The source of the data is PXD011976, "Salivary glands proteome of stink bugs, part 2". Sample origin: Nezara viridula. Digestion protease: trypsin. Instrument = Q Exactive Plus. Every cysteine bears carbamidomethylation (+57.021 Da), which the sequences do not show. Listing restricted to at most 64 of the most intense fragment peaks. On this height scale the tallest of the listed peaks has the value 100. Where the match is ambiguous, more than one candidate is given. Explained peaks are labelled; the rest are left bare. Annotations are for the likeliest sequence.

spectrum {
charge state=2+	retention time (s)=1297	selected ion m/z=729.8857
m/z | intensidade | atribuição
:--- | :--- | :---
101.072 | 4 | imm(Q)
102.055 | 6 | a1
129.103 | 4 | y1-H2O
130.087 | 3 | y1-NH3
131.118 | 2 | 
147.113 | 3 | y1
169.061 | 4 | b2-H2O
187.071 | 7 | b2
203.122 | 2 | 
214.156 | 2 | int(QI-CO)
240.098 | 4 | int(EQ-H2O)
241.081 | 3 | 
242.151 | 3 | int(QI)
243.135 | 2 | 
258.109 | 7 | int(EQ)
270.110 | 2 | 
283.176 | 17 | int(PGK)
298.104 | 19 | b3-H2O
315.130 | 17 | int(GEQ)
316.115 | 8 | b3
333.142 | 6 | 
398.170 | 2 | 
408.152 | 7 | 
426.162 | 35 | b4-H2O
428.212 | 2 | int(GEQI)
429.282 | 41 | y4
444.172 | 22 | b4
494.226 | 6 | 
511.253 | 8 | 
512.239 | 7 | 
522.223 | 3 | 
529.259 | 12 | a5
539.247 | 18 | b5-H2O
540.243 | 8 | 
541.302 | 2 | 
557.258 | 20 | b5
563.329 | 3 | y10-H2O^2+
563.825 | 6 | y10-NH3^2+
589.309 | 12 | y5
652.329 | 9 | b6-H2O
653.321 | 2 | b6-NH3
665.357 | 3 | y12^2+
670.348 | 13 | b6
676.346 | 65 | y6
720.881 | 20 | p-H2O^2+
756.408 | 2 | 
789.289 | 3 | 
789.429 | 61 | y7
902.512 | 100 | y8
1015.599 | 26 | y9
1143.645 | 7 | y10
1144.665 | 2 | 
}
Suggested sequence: EGEQILISCPGKK
Match confidence: 99%
Other contenders: none close
PTMs: only the fixed ones; Formula: C62H107N17O21S; Cleavages seen: 10 of 12; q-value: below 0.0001; Organism: Nezara viridula; Residues whose order the peaks leave open: P10-K12